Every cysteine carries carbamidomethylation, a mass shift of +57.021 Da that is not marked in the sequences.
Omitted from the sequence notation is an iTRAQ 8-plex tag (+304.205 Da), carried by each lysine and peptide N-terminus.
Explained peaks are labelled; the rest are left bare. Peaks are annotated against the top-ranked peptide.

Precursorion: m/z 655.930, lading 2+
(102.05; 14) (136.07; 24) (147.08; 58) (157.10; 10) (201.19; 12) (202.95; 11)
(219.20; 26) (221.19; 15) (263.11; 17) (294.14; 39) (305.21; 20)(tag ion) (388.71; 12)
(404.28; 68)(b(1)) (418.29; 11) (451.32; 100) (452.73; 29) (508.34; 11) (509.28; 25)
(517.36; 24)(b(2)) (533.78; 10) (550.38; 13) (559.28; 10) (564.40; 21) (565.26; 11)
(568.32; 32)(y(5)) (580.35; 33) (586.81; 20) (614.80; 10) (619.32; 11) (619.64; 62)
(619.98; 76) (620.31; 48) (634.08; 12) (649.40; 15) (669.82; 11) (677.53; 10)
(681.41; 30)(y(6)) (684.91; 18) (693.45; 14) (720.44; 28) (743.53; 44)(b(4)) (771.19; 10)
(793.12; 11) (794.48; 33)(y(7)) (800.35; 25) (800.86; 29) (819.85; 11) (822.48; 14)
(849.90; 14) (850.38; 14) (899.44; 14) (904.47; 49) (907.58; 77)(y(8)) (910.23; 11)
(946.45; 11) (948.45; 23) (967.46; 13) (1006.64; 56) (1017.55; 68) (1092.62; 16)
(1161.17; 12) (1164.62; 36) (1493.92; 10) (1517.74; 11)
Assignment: VLLLPAQPR
Match confidence: 95%
Modified residues: only the fixed ones
Calculated monoisotopic mass: 1309.8389 Da
Explained intensity: 20%
Cleavages seen: 4 of 8
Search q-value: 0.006
Organism: Phaeodactylum tricornutum
Measured neutral mass: 1309.845 Da

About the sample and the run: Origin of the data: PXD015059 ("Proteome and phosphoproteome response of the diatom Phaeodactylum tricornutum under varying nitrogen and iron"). Taxonomy: Phaeodactylum tricornutum. Conditions of this sample: material: cells. Protease for the digest: trypsin. Instrument = LTQ Orbitrap Velos.